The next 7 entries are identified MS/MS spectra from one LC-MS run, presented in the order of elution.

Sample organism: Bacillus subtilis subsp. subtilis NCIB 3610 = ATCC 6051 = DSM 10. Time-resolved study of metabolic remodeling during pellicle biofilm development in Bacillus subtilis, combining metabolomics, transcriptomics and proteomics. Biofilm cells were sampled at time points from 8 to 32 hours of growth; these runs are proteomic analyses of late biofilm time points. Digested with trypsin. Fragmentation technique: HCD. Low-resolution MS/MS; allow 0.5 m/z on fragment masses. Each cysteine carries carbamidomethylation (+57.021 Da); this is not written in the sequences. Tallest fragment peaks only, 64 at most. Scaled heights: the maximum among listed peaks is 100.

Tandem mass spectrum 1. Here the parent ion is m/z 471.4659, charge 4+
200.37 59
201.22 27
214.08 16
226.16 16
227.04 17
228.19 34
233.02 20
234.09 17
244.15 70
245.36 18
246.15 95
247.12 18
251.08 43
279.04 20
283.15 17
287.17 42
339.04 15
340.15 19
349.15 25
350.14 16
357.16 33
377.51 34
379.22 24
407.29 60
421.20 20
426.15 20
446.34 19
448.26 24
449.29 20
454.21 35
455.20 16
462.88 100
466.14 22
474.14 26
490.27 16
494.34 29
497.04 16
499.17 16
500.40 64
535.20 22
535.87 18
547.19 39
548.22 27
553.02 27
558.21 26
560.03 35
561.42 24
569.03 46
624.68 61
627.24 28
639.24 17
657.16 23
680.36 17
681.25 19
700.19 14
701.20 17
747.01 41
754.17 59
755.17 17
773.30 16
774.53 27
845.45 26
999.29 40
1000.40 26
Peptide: NIYDQLHPCDHEDVK
Conf.: fairly high, 90%
Organism: Bacillus subtilis
Marked peaks: 246.15 (y2), 490.27 (y4), 627.24 (y5), 999.29 (y8), 500.40 (y8(2+)), 569.03 (y9(2+)), 747.01 (y12(2+)), 228.19 (b2 or y2-H2O), 1000.40 (y8 13C)

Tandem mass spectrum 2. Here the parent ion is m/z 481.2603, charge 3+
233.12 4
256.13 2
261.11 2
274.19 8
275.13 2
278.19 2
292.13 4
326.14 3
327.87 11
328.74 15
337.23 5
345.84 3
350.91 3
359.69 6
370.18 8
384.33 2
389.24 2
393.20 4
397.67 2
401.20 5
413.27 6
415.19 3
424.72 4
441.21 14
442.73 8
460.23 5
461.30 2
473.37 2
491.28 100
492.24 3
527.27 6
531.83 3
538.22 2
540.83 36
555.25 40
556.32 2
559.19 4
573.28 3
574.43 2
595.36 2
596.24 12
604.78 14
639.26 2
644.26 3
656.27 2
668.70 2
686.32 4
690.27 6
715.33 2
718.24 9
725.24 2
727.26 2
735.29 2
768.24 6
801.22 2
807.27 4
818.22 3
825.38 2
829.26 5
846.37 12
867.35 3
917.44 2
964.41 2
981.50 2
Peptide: KETAEPAAAIADVR
Conf.: high, 99%
Organism: Bacillus subtilis
Marked peaks: 274.19 (y2), 389.24 (y3), 460.23 (y4), 573.28 (y5), 644.26 (y6), 715.33 (y7), 442.73 (y9(2+)), 559.19 (b5), 328.74 (b6(2+)), 727.26 (b7), 491.28 (b10(2+)), 527.27 (b11(2+)), 256.13 (y2-H2O), 555.25 (y5-H2O), 639.26 (b6-NH3), 461.30 (y4 13C)

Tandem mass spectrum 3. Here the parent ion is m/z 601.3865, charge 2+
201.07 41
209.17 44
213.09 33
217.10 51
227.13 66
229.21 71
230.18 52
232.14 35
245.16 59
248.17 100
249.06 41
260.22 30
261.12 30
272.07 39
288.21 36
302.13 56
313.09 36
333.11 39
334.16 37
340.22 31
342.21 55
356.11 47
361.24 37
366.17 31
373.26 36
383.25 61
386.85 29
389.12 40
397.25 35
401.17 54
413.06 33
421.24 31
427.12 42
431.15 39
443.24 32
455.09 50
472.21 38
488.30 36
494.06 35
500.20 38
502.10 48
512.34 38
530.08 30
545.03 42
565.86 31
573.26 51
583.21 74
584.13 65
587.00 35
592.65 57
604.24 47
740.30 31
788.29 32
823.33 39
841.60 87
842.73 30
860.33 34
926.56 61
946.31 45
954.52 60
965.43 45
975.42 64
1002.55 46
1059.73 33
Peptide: IIRPFLTITK
Conf.: high, 98%
Organism: Bacillus subtilis
Marked peaks: 248.17 (y2), 361.24 (y3), 288.21 (y5(2+)), 975.42 (y8), 488.30 (y8(2+)), 545.03 (y9(2+)), 227.13 (b2), 383.25 (b3), 841.60 (b7), 954.52 (b8), 209.17 (b2-H2O), 592.65 (p-H2O(2+)), 842.73 (b7 13C)

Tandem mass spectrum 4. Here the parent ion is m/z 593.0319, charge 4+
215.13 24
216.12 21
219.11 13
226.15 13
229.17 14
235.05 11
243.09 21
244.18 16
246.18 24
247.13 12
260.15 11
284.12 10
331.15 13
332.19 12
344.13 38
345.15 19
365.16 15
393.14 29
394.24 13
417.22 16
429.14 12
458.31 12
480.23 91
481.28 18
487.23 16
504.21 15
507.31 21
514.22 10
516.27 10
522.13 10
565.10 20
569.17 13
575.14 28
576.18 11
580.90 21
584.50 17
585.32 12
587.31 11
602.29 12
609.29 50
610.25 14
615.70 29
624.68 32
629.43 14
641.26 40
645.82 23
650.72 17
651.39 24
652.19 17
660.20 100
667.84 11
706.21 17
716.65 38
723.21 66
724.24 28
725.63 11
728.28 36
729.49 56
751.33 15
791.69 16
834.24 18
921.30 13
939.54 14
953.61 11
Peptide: MKNEMHLEFSALSQNESFAR
Conf.: high, 99%
Organism: Bacillus subtilis
Marked peaks: 246.18 (y2), 393.14 (y3), 480.23 (y4), 609.29 (y5), 723.21 (y6), 260.15 (b2), 580.90 (b9(2+)), 624.68 (b10(2+)), 716.65 (b12(2+)), 481.28 (y4 13C), 610.25 (y5 13C), 724.24 (y6 13C)

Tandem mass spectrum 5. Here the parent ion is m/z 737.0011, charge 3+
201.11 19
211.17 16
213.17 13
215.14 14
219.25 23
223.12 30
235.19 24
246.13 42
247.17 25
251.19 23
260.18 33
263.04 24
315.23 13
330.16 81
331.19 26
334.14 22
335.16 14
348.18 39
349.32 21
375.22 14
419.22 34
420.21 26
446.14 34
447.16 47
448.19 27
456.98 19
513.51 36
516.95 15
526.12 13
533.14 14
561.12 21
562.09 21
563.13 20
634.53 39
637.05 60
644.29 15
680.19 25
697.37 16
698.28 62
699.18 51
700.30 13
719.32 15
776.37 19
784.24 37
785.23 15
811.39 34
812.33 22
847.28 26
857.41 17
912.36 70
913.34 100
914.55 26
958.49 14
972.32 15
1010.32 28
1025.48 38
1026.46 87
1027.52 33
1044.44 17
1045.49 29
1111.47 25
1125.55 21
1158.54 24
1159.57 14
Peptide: RMGYEFMGADASGYHLFEK
Conf.: fairly high, 90%
Organism: Bacillus subtilis
Marked peaks: 447.16 (y7(2+)), 526.12 (y9(2+)), 637.05 (b5), 784.24 (b6), 972.32 (b8), 1158.54 (b10), 958.49 (b17-H2O(2+)), 260.18 (a2), 785.23 (b6 13C), 1159.57 (b10 13C)

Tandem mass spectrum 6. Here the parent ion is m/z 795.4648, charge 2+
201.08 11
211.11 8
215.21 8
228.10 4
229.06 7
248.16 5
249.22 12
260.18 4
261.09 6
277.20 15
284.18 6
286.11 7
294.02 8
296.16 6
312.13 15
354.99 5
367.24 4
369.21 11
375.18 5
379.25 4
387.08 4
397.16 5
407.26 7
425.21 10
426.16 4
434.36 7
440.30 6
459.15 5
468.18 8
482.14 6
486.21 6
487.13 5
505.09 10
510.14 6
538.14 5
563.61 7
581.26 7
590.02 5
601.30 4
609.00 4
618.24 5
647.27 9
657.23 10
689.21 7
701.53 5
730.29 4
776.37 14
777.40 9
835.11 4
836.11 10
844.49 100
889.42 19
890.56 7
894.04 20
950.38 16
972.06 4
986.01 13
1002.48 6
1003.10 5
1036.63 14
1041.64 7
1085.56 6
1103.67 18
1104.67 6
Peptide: FEPITILSALASVTK
Conf.: high, 99%
Organism: Bacillus subtilis
Marked peaks: 248.16 (y2), 434.36 (y4), 505.09 (y5), 618.24 (y6), 689.21 (y7), 776.37 (y8), 889.42 (y9), 1002.48 (y10), 1103.67 (y11), 609.00 (y12(2+)), 657.23 (y13(2+)), 277.20 (b2), 601.30 (y6-NH3), 249.22 (a2), 459.15 (a4), 890.56 (y9 13C), 1104.67 (y11 13C)

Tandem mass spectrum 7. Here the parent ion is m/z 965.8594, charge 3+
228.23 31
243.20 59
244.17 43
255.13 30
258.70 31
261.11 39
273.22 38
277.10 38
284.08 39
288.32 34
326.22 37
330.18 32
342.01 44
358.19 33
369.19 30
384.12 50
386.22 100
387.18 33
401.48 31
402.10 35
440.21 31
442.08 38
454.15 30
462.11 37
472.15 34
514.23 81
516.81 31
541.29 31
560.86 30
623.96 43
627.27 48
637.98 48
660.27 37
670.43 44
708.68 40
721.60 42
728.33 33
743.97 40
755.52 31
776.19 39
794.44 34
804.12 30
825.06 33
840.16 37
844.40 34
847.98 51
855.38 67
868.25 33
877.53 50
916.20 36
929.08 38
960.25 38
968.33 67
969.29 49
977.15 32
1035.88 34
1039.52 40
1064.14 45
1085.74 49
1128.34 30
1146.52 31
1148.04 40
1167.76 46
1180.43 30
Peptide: IAVNDELRVFEEALEQAIEVLKPGGR
Conf.: fairly high, 90%
Organism: Bacillus subtilis
Marked peaks: 386.22 (y4), 514.23 (y5), 627.27 (y6), 855.38 (y8), 1039.52 (y10), 284.08 (b3), 743.97 (b13(2+)), 929.08 (b16(2+)), 1085.74 (b19(2+)), 369.19 (y4-NH3), 387.18 (y4 13C)